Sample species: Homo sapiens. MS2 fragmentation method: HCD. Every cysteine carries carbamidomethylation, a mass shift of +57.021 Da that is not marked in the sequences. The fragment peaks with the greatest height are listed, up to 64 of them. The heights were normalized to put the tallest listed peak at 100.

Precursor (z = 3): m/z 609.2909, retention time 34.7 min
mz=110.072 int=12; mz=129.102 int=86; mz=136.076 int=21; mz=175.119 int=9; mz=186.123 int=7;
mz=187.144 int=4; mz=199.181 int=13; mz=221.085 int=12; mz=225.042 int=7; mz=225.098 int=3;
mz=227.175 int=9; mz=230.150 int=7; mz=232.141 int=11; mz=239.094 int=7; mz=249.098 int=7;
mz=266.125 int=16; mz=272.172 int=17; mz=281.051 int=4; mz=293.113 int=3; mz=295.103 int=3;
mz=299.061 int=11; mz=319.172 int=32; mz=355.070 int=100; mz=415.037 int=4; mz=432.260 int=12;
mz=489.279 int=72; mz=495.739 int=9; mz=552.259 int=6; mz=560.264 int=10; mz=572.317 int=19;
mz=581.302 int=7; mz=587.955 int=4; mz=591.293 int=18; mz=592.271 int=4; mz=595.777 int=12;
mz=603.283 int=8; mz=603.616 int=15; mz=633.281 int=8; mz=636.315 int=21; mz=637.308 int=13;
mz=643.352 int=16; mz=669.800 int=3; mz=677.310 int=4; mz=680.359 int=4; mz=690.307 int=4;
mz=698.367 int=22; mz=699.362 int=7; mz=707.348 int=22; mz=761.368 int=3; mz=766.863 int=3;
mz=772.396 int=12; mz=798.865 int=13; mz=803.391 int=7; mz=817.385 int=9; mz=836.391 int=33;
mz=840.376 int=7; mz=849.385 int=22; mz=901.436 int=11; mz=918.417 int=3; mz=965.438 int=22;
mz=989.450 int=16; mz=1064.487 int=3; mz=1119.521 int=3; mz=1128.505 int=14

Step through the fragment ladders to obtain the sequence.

Neutral precursor mass: 1824.851 Da, from m/z 609.2909 at charge 3+.

The y series is read from the C-terminus and starts from water plus a proton (19.018):
y1 175.119: +156.101 = R
y2 232.141: +57.022 = G
y3 319.172: +87.031 = S
y4 432.260: +113.088 = L/I
y5 489.279: +57.019 = G
y6 636.315: +147.036 = M(+15.99)
y7 707.348: +71.033 = A
y8 836.391: +129.043 = E
y9 965.438: +129.047 = E
y10 1128.505: +163.067 = Y
Subtract the last y ion from the whole peptide (MH+): 697.35 = residues left unassigned

b-ion series, N-terminus onward, starting at 1.007 (a proton):
b2 230.150: +229.143 = tentatively K + T, order unknown
b? 698.367: +468.217 = residues left unassigned
b? 1119.521: +421.154 = residues left unassigned

From these steps alone: <229.143><468.217>YEEAM(+15.99)GLSGR. Read L as L or I.

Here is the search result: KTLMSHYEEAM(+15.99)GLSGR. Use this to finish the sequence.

229.143 = KT (calculated 229.143)
468.217 = LMSH (calculated 468.215)
Whole peptide: calculated 1824.850 Da, measured 1824.851.

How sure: 99%
Fragment matches:
  110.072 H immonium
  136.076 Y immonium
  175.119 y1
  225.098 int. SH
  230.150 b2
  232.141 y2
  293.113 int. YE
  319.172 y3
  432.260 y4
  489.279 y5
  495.739 b8(2+)
  560.264 b9(2+)
  572.317 y6-CH4SO
  587.955 prec-CH4SO(3+)
  595.777 b10(2+)
  603.283 prec-H2O(3+)
  603.616 prec-NH3(3+)
  633.281 y11(2+)
  636.315 y6
  643.352 y7-CH4SO
  680.359 b6-H2O
  698.367 b6
  707.348 y7
  766.863 y14-CH4SO(2+)
  772.396 y8-CH4SO
  798.865 y14(2+)
  817.385 y15-CH4SO(2+)
  836.391 y8
  840.376 y15-H2O(2+)
  849.385 y15(2+)
  901.436 y9-CH4SO
  965.438 y9
  1119.521 b9
  1128.505 y10